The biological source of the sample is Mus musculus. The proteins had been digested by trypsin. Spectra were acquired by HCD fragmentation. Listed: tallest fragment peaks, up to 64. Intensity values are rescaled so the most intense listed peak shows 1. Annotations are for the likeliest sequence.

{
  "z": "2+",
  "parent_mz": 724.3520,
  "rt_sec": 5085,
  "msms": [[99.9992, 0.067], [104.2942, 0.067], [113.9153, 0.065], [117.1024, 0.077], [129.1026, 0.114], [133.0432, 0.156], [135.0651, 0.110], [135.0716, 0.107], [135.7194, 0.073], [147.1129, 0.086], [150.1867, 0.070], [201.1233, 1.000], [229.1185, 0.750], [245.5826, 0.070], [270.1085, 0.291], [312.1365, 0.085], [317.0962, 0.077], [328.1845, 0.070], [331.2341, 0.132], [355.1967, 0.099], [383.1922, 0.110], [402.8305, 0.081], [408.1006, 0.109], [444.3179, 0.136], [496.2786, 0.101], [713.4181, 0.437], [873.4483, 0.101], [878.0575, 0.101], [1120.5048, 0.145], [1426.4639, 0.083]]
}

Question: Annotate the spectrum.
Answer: {"a2": 201.1233, "b2": 229.1185, "y7": 713.4181, "internal PGD": 270.1085, "immonium C(cam)": 133.0432, "y10": 1120.5048, "y4": 444.3179, "y3": 331.2341, "y1-H2O": 129.1026, "internal PGDI": 383.1922, "internal C(+57.02)SC(+57.02)": 408.1006, "internal PGDIL": 496.2786, "y8": 873.4483, "y1": 147.1129, "b3": 328.1845}

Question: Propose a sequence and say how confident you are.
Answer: DLVC(+57.02)SC(+57.02)PGDILAK
Confidence: 0.99

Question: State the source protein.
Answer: Receptor-type tyrosine-protein phosphatase H (Ptprh, E9Q0N2), residues 642 to 654.

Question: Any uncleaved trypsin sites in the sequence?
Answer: There are none.